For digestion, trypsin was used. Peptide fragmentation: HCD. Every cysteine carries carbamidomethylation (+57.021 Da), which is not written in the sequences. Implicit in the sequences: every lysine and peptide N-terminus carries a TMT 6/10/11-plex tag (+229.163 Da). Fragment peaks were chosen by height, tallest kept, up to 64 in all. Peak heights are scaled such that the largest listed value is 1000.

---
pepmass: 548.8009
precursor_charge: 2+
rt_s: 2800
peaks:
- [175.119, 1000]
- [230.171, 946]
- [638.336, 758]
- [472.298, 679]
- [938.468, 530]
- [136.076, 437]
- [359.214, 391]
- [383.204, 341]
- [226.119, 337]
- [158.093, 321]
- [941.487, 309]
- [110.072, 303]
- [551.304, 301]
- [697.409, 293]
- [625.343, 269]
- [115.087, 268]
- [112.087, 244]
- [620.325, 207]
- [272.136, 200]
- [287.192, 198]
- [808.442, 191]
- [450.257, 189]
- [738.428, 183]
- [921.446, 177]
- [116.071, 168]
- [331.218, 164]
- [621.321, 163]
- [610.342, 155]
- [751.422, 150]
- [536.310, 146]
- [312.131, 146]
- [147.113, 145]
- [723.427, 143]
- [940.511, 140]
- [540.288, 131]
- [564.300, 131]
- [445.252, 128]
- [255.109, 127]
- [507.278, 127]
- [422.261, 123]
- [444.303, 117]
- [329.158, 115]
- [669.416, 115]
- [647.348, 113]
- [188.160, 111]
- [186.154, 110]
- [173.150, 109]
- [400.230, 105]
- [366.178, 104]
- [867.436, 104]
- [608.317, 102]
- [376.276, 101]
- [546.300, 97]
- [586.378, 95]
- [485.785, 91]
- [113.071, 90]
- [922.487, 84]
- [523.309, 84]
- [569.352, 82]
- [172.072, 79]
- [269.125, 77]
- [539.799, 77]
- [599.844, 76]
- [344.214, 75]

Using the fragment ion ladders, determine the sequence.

A precursor at m/z 548.8009 with charge 2+ means a neutral mass of 1095.587 Da.

y ladder (C-terminus first), start = water + proton (19.018):
y1 175.119: +156.101 = R
y ion 546.300: +371.181 = a gap, left open
y ion 647.348: +101.048 = T
Beyond the last y ion, up to the whole peptide (MH+): 449.25 = a gap that may be G + Y, after taking off the terminal +229.16 (this step gives no order)

b fragments, read from the N-terminus, starting with one proton (1.007):
b1 287.192: +286.185 = G with the terminal +229.16
b2 450.257: +163.065 = Y
b3 551.304: +101.047 = T
b4 638.336: +87.032 = S
b5 751.422: +113.086 = L/I
b6 808.442: +57.020 = G
b7 922.487: +114.045 = N
Interval from the last b ion to the full peptide (MH+ less H2O): 156.10 = R

With a calculated mass of 1095.588 Da, GYTSIGNR is the matched peptide. Note that the steps do not separate L from I.

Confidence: 0.99
Peaks accounted for: y1 = 175.119, y5 = 546.300, y6 = 647.348, b1 = 287.192, b2 = 450.257, b3 = 551.304, b4 = 638.336, b5 = 751.422, b6 = 808.442, b7 = 922.487, y1-NH3 = 158.093, y2-NH3 = 272.136, y3-NH3 = 329.158, b4-H2O = 620.325, a2 = 422.261, a3 = 523.309, a4 = 610.342, a5 = 723.427, precursor-H2O++ = 539.799, precursor-NH3++ = 540.288, Imm-R-NH3 = 112.087, Imm-Y = 136.076, whole tag = 230.171